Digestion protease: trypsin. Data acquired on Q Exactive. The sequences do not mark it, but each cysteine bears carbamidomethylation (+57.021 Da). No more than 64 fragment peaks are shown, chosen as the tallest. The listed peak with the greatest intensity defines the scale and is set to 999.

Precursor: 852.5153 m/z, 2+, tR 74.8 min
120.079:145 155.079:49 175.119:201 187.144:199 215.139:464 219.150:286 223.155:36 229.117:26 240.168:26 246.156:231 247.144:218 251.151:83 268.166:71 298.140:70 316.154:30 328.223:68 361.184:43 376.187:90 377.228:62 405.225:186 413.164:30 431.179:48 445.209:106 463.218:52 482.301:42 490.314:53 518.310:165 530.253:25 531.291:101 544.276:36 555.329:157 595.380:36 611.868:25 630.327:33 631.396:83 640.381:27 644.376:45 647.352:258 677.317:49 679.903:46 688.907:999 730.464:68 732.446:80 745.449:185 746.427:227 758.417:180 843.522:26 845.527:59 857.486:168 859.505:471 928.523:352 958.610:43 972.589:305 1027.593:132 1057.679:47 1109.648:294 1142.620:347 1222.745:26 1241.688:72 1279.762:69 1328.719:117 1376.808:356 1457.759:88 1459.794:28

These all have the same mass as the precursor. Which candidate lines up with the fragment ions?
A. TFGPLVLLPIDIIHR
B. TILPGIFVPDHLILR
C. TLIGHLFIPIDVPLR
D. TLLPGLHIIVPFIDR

Answer: D

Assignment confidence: confident, 99%
Explained peaks:
m/z 120.08: F immonium
m/z 155.08: internal PG
m/z 175.12: y1
m/z 187.14: a2
m/z 215.14: b2
m/z 223.16: internal LH-CO
m/z 229.12: internal ID
m/z 251.15: internal LH
m/z 268.17: internal LPG
m/z 328.22: b3
m/z 405.23: internal PGLH
m/z 482.30: b5
m/z 518.31: internal PGLHI
m/z 555.33: y9 2+
m/z 595.38: b6
m/z 611.87: y10 2+
m/z 630.33: y5-NH3
m/z 631.40: internal PGLHII
m/z 640.38: y11 2+
m/z 647.35: y5
m/z 679.90: y12-H2O 2+
m/z 688.91: y12 2+
m/z 732.45: b7
m/z 745.45: y13 2+
m/z 746.43: y6
m/z 845.53: b8
m/z 859.51: y7
m/z 958.61: b9
m/z 972.59: y8
m/z 1057.68: b10
m/z 1109.65: y9
m/z 1279.76: y11
m/z 1376.81: y12
Probable co-eluting peptide: FVESVDVAVNLGIDAR [z=2] - y2 246.16, b2 247.14, y3 361.18, b3 376.19, b4 463.22, y5 531.29, y6 644.38, b6 677.32, y7 758.42, y8 857.49, y9 928.52, y10 1027.59, y11 1142.62, y12 1241.69, y13 1328.72, y14 1457.76